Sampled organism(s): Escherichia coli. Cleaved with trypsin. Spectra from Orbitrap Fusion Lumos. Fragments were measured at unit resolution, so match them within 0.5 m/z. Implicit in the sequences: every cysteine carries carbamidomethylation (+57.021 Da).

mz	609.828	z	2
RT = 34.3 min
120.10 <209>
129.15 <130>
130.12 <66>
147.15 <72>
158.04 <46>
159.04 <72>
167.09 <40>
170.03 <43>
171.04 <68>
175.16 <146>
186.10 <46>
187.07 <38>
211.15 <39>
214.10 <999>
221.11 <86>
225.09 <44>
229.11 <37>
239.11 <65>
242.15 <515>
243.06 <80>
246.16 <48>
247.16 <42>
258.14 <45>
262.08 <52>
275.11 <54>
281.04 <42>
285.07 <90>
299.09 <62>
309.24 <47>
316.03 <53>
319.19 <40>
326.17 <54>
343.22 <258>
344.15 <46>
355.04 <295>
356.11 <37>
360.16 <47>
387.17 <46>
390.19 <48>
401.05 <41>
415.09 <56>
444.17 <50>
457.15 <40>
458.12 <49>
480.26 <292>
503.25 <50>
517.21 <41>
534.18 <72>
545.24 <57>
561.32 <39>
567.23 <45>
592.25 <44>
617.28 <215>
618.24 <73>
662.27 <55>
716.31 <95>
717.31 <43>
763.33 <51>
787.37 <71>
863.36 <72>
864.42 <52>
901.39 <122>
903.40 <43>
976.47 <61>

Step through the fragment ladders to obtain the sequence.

The neutral mass is 1217.641 Da for the 2+ precursor at m/z 609.828.

y series | from C-terminus | start H2O + H+ (19.018):
y1 175.16: +156.14 = R
y2 246.16: +71.00 = A
y3 343.22: +97.06 = P
y4 480.26: +137.04 = H
y5 617.28: +137.02 = H
y6 716.31: +99.03 = V
y7 787.37: +71.06 = A
y8 901.39: +114.02 = N
From the last y ion to the intact peptide (MH+): 317.26 = a gap consistent with M + W

The b series is read from the N-terminus and starts from a proton (1.007):
b2 171.04: +170.03 = a gap consistent with A + V, or G + L/I
b? 503.25: +332.21 = a gap (residues unknown)

Given the precursor mass, the b ion at 171.04 and the y ion at 901.39 break bonds that are 147.23 apart: F

Reading, N- to C-terminus: (170.03 Da)FNAVHHPAR (unresolved stretches are given as masses).

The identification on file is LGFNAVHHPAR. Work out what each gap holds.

The gap of 170.03 is LG, calculated 170.106.
The peptide's calculated mass is 1217.642 Da.

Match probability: 99%
Fragment ions: 175.16 is y1 +R, 246.16 is y2 +A, 343.22 is y3 +P, 480.26 is y4 +H, 617.28 is y5 +H, 716.31 is y6 +V, 787.37 is y7 +A, 901.39 is y8 +N, 171.04 is b2 +LG, 503.25 is b5 +FNA, 158.04 is y1-NH3, 229.11 is y2-NH3, 326.17 is y3-NH3, 415.09 is b4-NH3, 120.10 is F immonium, 618.24 is y5 M+1, 717.31 is y6 M+1